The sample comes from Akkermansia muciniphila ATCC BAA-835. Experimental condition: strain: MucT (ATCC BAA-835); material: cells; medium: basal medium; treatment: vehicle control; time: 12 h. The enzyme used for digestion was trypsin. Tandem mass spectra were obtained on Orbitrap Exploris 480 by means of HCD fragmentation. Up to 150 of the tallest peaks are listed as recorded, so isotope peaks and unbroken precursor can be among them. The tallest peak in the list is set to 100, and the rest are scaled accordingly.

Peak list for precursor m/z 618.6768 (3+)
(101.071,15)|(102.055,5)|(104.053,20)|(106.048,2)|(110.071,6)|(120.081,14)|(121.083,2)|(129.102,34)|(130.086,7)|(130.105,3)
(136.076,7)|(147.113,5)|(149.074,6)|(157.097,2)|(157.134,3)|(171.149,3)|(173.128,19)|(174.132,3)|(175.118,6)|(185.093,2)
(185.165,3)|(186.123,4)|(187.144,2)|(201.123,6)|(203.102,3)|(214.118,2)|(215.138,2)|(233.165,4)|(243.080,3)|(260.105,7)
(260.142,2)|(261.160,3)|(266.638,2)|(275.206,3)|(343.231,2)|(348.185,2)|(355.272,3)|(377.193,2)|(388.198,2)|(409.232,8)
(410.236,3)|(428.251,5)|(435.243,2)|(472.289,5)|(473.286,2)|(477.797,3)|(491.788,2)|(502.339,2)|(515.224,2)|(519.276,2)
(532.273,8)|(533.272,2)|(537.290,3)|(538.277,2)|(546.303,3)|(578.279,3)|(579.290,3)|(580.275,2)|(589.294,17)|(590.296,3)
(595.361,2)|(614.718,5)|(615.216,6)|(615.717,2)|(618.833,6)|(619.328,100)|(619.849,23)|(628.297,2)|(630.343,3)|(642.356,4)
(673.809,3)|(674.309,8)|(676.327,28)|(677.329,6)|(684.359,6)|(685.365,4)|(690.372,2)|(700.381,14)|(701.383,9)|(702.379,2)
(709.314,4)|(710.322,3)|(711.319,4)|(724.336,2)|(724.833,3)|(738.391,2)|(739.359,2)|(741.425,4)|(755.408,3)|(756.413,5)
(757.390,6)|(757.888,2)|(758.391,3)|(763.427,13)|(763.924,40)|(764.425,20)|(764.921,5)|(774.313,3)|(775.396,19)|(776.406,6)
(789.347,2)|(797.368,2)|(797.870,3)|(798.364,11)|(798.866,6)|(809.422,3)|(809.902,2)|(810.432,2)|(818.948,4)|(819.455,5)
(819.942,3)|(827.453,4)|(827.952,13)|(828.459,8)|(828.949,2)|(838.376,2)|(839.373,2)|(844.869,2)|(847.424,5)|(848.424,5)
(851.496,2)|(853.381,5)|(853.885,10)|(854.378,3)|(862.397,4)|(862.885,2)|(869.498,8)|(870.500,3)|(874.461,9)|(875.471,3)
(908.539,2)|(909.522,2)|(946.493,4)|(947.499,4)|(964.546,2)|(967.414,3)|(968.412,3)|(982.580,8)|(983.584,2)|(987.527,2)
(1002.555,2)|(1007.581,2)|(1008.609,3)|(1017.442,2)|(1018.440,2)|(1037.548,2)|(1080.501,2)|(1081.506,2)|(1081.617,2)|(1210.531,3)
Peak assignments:
175.118  y1
409.232  y3
537.290  y4
684.359  y5
847.424  y6
946.493  y7
763.427  y12^2+
827.453  y13^2+
201.123  b2
908.539  b8
519.276  y4-H2O
818.948  y13-NH3^2+
173.128  a2
101.071  imm Q
110.071  imm H
120.081  imm F
136.076  imm Y
121.083  imm F iso1
174.132  a2 iso1
410.236  y3 iso1
685.365  y5 iso1
819.455  y13-NH3^2+ iso1
848.424  y6 iso1
947.499  y7 iso1
Top hit: SLQPNRLVVYFQPHR
Conf.: 99%
Mods: none; Elemental formula: C85H132N26O21; Calculated mass: 1853.0060 Da; Bonds covered: 8 of 14; Taxon: Akkermansia muciniphila; Neutral mass: 1853.009 Da; Order taken from the database: S1-L2, P4-V8, P13-H14